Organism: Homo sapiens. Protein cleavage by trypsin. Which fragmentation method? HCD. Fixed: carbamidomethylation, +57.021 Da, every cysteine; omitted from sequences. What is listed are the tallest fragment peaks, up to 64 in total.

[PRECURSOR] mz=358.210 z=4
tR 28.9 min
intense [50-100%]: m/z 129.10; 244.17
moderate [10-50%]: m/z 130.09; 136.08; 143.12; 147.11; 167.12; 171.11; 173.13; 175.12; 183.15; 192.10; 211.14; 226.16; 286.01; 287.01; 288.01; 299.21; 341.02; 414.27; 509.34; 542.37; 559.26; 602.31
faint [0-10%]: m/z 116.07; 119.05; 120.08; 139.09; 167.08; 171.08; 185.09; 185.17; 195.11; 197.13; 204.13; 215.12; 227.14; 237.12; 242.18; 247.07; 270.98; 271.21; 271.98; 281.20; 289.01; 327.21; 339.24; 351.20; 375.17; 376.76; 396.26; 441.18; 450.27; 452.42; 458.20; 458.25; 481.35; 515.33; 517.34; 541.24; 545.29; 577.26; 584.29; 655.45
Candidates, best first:
#1 KMDTTTPLKGIPK (prob. 0.90)
Mods: none
Formula: C63H112N16O19S
Bond coverage: 8 of 12
From protein: Negative elongation factor A (NELFA, Q9H3P2)
Protein's organism: Homo sapiens
Observed mass: 1428.811 Da
Order taken from the database: K1-D3, G10-I11
What each peak is:
147.11 → y1 +K
244.17 → y2 +P
414.27 → y4 +GI
542.37 → y5 +K
655.45 → y6 +L
376.76 → y7^2 +P
375.17 → b3 +KMD
577.26 → b5 +TT
129.10 → y1-H2O
130.09 → y1-NH3
226.16 → y2-H2O
227.14 → y2-NH3
339.24 → y3-H2O
396.26 → y4-H2O
458.20 → b4-H2O
559.26 → b5-H2O
299.21 → int LKG
509.34 → int PLKGI